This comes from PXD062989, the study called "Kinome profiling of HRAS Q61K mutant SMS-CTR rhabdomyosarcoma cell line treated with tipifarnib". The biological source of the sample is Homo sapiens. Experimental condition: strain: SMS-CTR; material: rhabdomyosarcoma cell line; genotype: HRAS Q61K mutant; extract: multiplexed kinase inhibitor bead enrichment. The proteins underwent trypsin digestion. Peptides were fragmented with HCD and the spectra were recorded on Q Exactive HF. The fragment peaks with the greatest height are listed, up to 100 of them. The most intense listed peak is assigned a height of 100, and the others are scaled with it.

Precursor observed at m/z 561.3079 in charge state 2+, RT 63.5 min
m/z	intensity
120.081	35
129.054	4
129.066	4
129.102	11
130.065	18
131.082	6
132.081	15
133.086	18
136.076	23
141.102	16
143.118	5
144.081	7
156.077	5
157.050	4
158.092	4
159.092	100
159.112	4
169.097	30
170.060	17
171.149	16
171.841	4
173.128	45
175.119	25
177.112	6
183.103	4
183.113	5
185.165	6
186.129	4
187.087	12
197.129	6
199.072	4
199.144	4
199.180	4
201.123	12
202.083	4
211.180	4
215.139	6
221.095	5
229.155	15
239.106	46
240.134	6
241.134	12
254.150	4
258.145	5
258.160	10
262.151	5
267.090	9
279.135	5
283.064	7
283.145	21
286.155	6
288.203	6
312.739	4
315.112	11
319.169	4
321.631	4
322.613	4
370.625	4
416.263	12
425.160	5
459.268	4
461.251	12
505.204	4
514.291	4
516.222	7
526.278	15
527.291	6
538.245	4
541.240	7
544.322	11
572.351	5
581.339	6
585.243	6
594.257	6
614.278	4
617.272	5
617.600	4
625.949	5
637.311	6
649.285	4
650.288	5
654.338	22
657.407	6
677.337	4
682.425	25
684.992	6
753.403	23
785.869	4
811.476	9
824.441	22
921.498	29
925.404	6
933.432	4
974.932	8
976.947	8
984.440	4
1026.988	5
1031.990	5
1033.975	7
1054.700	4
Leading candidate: TVPAVQGFFR
Reliability: high
PTMs: none
Formula: C53H80N14O13
Mass error: -1.5 ppm
Cleavages seen: 6 of 9
Taxon: Homo sapiens
Neutral mass: 1120.601 Da
Termini: one end was not made by the enzyme
Assigned peaks: 175.119 is y1; 526.278 is y4; 654.338 is y5; 753.403 is y6; 824.441 is y7; 921.498 is y8; 461.251 is y8 2+; 201.123 is b2; 158.092 is y1-NH3; 637.311 is y5-NH3; 183.113 is b2-H2O; 173.128 is a2; 120.081 is immonium F